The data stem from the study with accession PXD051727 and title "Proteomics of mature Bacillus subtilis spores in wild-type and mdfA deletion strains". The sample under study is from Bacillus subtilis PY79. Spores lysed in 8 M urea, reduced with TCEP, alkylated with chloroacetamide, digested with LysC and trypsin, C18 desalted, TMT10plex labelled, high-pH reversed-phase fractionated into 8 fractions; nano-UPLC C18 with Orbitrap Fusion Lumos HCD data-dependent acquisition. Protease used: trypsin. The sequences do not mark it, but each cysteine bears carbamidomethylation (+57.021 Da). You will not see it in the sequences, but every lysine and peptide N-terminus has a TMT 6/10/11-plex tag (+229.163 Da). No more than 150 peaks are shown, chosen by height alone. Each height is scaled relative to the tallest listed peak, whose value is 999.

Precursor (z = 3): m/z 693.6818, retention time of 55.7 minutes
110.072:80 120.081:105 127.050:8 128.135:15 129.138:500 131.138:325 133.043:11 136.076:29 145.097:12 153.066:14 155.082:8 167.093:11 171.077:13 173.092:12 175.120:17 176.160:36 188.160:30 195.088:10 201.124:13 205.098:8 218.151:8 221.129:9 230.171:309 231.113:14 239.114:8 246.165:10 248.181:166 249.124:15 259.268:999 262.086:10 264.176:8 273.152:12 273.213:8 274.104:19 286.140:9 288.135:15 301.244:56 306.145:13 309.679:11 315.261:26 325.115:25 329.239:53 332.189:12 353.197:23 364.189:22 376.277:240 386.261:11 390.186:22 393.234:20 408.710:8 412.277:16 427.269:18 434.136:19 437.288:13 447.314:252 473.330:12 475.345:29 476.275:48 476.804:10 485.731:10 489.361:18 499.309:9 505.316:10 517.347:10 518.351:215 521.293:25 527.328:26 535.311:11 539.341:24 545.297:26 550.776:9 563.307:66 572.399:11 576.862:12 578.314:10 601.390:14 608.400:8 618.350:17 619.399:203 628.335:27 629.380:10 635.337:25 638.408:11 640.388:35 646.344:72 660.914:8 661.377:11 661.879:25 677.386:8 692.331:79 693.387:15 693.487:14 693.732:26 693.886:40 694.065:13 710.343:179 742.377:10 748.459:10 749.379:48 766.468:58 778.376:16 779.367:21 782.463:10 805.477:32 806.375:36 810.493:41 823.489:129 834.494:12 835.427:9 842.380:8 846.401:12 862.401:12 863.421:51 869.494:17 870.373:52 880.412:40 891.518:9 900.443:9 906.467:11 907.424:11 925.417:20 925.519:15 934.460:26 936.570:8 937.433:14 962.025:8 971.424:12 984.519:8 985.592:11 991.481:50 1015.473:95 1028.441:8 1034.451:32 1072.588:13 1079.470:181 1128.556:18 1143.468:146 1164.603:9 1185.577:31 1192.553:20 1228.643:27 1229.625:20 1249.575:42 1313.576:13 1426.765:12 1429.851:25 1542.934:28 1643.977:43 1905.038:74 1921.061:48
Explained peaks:
- y1, 376.277
- y2, 447.314
- y3, 518.351
- y4, 619.399
- y5, 766.468
- y6, 823.489
- y7, 936.570
- b1, 329.239
- b2, 476.275
- b3, 563.307
- b4, 710.343
- b5, 870.373
- b6, 971.424
- b7, 1028.441
- b8, 1143.468
- b10, 1313.576
- y4-H2O, 601.390
- y5-H2O, 748.459
- y6-H2O, 805.477
- b2-CH4SO, 412.277
- b3-CH4SO, 499.309
- b3-H2O, 545.297
- b4-CH4SO, 646.344
- b5-CH4SO, 806.375
- b6-CH4SO, 907.424
- b8-CH4SO, 1079.470
- b9-CH4SO, 1192.553
- b10-CH4SO, 1249.575
- a1, 301.244
- a3, 535.311
- a5, 842.380
- internal-TGD, 274.104
- internal-GDL, 286.140
- internal-GFT-H2O, 288.135
- internal-GFT, 306.145
- internal-CTGD, 434.136
- imm F, 120.081
- imm C(cam), 133.043
- cleaved tag, 230.171
- reporter ion, 128.135
- reporter ion, 129.138
- reporter ion, 131.138
ID: VM[Oxidation]SM[Oxidation]CTGDLGFTAAK
ID confidence: 99%
Mods: oxidation on M2 and oxidation on M4
Elemental formula: C82[13C]8H149N19[15N]2O28S3
Share of listed intensity explained: 52%
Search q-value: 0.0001
Taxon: Bacillus subtilis
Neutral mass: 2078.024 Da